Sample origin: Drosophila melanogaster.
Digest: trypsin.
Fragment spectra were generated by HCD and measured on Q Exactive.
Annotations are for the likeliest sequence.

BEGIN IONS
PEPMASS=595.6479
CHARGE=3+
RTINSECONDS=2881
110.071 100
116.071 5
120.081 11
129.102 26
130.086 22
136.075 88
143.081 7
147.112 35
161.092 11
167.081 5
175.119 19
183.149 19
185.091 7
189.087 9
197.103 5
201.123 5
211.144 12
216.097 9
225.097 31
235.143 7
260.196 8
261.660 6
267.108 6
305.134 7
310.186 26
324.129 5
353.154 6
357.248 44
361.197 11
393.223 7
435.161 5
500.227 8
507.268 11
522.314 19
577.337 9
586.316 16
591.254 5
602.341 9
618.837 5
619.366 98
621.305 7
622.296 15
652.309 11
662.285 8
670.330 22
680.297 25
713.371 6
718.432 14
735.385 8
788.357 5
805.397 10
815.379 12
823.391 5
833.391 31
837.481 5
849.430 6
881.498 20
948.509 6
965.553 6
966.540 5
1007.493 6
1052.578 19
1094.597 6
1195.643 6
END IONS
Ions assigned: H immonium at 110.07 | Y immonium at 136.08 | a2 at 161.09 | y1 at 175.12 | b2 at 189.09 | VT internal at 201.12 | TN internal at 216.10 | y4^2 at 261.66 | y5^2 at 310.19 | y4 at 522.31 | y5-NH3 at 602.34 | y5 at 619.37 | y6 at 718.43 | y7 at 881.50
Best candidate: TSTNSVTGGVYVPPHLR - firm
Mods: none | Molecular formula: C78H125N23O25 | Theoretical neutral mass: 1783.9217 Da | Precursor mass error: +0.1 ppm | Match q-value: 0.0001 | Observed mass: 1783.922 Da | Residues the ladder does not order: T1-S2, T3-V10, P14-L16